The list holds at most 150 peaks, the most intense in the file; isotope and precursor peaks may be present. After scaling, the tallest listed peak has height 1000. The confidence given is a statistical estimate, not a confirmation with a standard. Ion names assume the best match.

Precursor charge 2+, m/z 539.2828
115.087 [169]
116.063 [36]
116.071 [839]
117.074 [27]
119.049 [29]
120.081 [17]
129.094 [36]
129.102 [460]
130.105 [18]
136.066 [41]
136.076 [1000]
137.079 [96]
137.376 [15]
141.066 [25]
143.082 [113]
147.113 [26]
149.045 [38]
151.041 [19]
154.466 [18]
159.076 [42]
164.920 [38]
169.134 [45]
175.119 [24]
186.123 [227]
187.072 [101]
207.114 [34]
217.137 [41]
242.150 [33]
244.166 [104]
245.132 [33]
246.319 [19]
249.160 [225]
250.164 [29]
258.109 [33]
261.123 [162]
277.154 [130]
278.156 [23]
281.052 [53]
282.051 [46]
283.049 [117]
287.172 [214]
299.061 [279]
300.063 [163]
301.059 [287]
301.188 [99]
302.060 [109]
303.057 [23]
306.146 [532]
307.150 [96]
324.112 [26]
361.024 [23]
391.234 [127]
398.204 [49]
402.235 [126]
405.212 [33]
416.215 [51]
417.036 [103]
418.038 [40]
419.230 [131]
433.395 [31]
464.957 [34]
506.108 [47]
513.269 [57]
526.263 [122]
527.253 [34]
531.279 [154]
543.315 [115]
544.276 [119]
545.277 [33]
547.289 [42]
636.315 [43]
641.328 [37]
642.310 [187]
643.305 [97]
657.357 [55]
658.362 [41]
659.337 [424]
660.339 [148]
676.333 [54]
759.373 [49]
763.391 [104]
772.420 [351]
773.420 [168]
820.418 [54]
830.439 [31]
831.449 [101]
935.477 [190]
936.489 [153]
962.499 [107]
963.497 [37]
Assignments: y_1 (116.071); y_2 (244.166); y_3 (301.188); y_4 (402.235); y_5 (531.279); y_6 (659.337); y_7 (772.420); y_8 (935.477); b_2 (143.082); b_3 (306.146); b_4 (419.230); b_5 (547.289); b_6 (676.333); b_9 (962.499); y_5-H2O (513.269); y_6-H2O (641.328); y_6-NH3 (642.310); b_7-H2O (759.373); a_2 (115.087); a_4 (391.234); TG-H2O internal (141.066); TG internal (159.076); GK internal (186.123); LQ internal (242.150); YL-CO internal (249.160); QE internal (258.109); YL internal (277.154); TGK internal (287.172); YLQ internal (405.212); ETGK internal (416.215); Y immonium (136.076); y_1 M+1 (117.074); Y immonium M+1 (137.079); YL-CO internal M+1 (250.164); YL internal M+1 (278.156); b_3 M+1 (307.150); y_6 M+1 (660.339); y_7 M+1 (773.420); y_8 M+1 (936.489); b_9 M+1 (963.497)
Peptide call: AAYLQETGKP
Estimated confidence: 0.99
Also possible: none found
Calculated mass: 1076.5502 Da
Mass error: +0.8 ppm
Intensity explained: 65%
Backbone bonds with an ion: 8 of 9
From protein: Annexin A1 (ANXA1, P04083)
Residues: 82-91
Protein's organism: Homo sapiens

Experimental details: The sample was prepared from Homo sapiens. Fragmentation was done with HCD.